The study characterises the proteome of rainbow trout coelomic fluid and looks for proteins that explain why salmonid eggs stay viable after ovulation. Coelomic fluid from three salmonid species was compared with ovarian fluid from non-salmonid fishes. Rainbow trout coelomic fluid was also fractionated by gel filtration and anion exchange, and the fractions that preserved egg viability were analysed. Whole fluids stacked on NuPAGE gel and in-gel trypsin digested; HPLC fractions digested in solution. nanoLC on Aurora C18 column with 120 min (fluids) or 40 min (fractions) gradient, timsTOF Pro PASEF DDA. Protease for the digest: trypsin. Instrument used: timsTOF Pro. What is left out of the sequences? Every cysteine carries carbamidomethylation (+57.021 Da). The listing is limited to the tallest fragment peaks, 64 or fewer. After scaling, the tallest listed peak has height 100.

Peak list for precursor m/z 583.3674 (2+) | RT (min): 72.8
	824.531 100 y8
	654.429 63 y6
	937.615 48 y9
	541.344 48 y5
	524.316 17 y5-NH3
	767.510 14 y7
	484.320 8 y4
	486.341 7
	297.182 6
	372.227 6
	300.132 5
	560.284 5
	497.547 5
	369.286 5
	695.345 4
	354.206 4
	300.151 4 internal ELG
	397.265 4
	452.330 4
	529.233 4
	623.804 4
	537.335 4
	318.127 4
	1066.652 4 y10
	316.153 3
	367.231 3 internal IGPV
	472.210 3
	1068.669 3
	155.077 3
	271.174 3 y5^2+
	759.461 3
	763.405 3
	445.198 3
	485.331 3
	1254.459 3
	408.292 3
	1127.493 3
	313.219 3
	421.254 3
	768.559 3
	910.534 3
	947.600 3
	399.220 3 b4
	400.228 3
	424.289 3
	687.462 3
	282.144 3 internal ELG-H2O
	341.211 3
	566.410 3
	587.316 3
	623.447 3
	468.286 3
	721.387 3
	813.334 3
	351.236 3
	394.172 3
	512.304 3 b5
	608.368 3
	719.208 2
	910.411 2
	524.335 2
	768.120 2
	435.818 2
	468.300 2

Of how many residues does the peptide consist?
Number of residues: 11.

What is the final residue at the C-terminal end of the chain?
R = arginine.

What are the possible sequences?
VELGIIGPVIR (near certain)

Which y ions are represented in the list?
y4, y5, y6, y7, y8, y9 and y10.